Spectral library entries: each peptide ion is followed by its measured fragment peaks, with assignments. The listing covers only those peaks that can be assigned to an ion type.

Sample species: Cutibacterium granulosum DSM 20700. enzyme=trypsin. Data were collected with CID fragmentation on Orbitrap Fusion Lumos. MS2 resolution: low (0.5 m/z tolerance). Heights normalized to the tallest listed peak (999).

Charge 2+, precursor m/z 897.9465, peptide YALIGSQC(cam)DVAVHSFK
348.1 260 b_3
381.2 150 y_3
433.3 134 a_4
461.3 51 b_4
490.4 69 a_5
500.4 97 b_5-H2O or y_4-H2O
518.3 534 y_4 or b_5
605.4 62 b_6
617.4 188 y_5
668.0 146 y_12 2+
688.5 345 y_6
715.4 93 b_7-H2O
724.5 203 y_13 2+
733.4 108 b_7
781.0 214 y_14 2+
787.6 234 y_7
889.0 204 prec-H2O 2+
902.5 80 y_8
903.6 51 y_8 isotope
1008.5 178 b_9
1062.5 253 y_9
1063.6 147 y_9 isotope
1089.6 55 b_10-H2O
1107.6 84 b_10
1190.7 80 y_10
1277.7 466 y_11
1278.7 155 y_11 isotope
1316.7 105 y_12-H2O
1334.7 999 y_12
1335.6 391 y_12 isotope
1414.8 191 b_13
1415.8 77 b_13 isotope
1447.7 84 y_13
1448.9 81 y_13 isotope
Confidence: 99%

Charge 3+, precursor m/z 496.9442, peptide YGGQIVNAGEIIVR
175.1 153 y_1
274.2 497 y_2
369.2 135 y_3-H2O
379.5 144 y_7 2+
387.3 999 y_3
388.3 227 y_3 isotope
402.3 531 b_8 2+
430.9 238 b_9 2+
436.5 467 y_8 2+
485.9 302 y_9 2+
500.4 452 y_4
519.3 434 b_5
520.4 128 b_5 isotope
552.0 371 b_11 2+
608.6 344 b_12 2+
618.3 633 b_6
619.3 276 b_6 isotope
629.4 306 y_5
630.5 118 y_5 isotope
686.5 472 y_6
687.6 237 y_6 isotope
732.4 240 b_7
733.4 100 b_7 isotope
757.5 127 y_7
803.4 108 b_8
860.4 142 b_9
871.5 233 y_8
989.5 280 b_10
990.6 172 b_10 isotope
Confidence: 99%

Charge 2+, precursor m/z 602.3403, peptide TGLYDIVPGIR
272.1 114 b_3
345.3 62 y_3
407.2 82 a_4
435.3 157 b_4
442.3 999 y_4
532.3 111 b_5-H2O
541.4 403 y_5
550.3 229 b_5
645.4 105 b_6-H2O
654.4 253 y_6
655.4 45 y_6 isotope
734.4 85 a_7
744.5 77 b_7-H2O
762.4 554 b_7
763.4 127 b_7 isotope
769.5 294 y_7
770.6 113 y_7 isotope
932.6 337 y_8
933.6 168 y_8 isotope
1029.6 82 b_10
Confidence: 99%

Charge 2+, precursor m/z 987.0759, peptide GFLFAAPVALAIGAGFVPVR
353.4 30 y_3-H2O
354.3 33 y_3-NH3
371.3 452 y_3
372.3 53 y_3 isotope
470.4 257 y_4
471.3 47 y_4 isotope
508.4 81 a_5
536.3 114 b_5
537.4 29 b_5 isotope
579.3 138 a_6
589.4 97 b_6-H2O
607.4 402 b_6
608.3 80 b_6 isotope
617.4 160 y_5
674.5 366 y_6
675.4 54 y_6 isotope
719.5 28 y_15 2+
745.5 238 y_7
746.4 71 y_7 isotope
802.5 591 y_8
803.5 217 b_8
874.5 137 b_9
875.5 28 b_9 isotope
915.6 230 y_9
916.6 43 y_9 isotope
1058.7 151 b_11
1059.7 91 b_11 isotope
1099.7 123 y_11
1100.7 57 y_11 isotope
1170.9 101 y_12
1171.8 340 b_12
1172.7 170 b_12 isotope
1228.8 147 b_13
1229.8 72 b_13 isotope
1299.9 151 b_14
1300.9 67 b_14 isotope
1357.0 112 b_15
1357.9 34 b_15 isotope
1367.0 999 y_14
1367.9 466 y_14 isotope
1438.0 203 y_15
1438.9 79 y_15 isotope
1503.9 185 b_16
1505.0 87 b_16 isotope
1509.0 47 y_16
1510.0 32 y_16 isotope
1585.0 34 b_17-H2O
1603.0 428 b_17
1604.0 237 b_17 isotope
Confidence: 99%

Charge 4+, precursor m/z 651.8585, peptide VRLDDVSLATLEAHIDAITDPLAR
456.3 758 y_4
457.4 226 y_4 isotope
571.3 468 y_5
572.3 160 y_5 isotope
657.0 72 b_12 2+
672.4 999 y_6
673.4 411 y_6 isotope
698.5 110 b_6
711.5 164 y_13 2+
785.5 270 y_7
786.5 119 y_7 isotope
818.7 290 y_15 2+
875.3 227 b_16 2+
898.6 83 b_8
910.8 755 y_17 2+ or b_17 2+
967.4 231 b_18 2+
969.6 72 b_9
Confidence: 99%

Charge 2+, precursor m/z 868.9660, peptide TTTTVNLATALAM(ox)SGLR
432.3 339 y_4
486.2 188 b_5-H2O
579.3 355 y_5
650.4 999 y_6
731.5 192 b_7
763.4 640 y_7
764.4 165 y_7 isotope
802.5 246 b_8
834.5 487 y_8
835.6 163 y_8 isotope
860.0 688 prec-H2O 2+
918.5 209 y_9-NH3
935.6 567 y_9
936.5 249 y_9 isotope
956.6 207 b_10-H2O
1006.6 525 y_10
1007.5 225 y_10 isotope
1069.7 269 b_11-H2O
1140.6 128 b_12-H2O
1233.7 690 y_12
1234.6 209 y_12 isotope
1305.8 183 b_13
Confidence: 99%